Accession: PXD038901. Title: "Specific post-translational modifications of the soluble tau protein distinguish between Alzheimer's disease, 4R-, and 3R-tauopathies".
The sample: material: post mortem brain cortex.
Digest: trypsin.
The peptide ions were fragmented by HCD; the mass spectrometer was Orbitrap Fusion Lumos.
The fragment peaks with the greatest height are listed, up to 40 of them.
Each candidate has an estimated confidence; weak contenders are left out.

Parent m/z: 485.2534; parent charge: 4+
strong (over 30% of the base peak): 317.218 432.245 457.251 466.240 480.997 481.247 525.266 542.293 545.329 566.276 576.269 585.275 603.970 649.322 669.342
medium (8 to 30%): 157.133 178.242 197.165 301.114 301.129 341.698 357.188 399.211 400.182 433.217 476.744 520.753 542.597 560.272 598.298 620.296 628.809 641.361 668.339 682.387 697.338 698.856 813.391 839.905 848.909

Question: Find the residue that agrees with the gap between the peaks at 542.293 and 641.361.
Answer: Gap of 99.068 observed, consistent with residue mass 99.068 for valine (V).

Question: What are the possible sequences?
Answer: KLANDVKENEDHLN[Deamidated]GLK - 99%

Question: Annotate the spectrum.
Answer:
301.114: int. AND
317.218: y3
341.698: y6^2
399.211: y7^2
400.182: int. ANDV
432.245: y4
433.217: y11^3
466.240: y12^3
480.997: parent-17^4
481.247: parent-17^4 isotope
520.753: y9^2
525.266: b5-17
542.293: b5
542.597: y14^3
545.329: y5
560.272: b15^3
566.276: y15^3
576.269: y10-18^2
585.275: y10^2
603.970: y16^3
620.296: b11-17^2
628.809: b11^2
641.361: b6
649.322: y11^2
682.387: y6
697.338: b12^2
698.856: y12^2
813.391: y14^2
839.905: b15^2
848.909: y15^2

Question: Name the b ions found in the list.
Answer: b5, b6, b11, b12 and b15.

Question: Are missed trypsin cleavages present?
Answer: The sequence shows 2: after K1 and K7.

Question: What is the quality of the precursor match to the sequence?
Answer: The theoretical value, m/z 485.2536, yields a relative error of -0.5 ppm.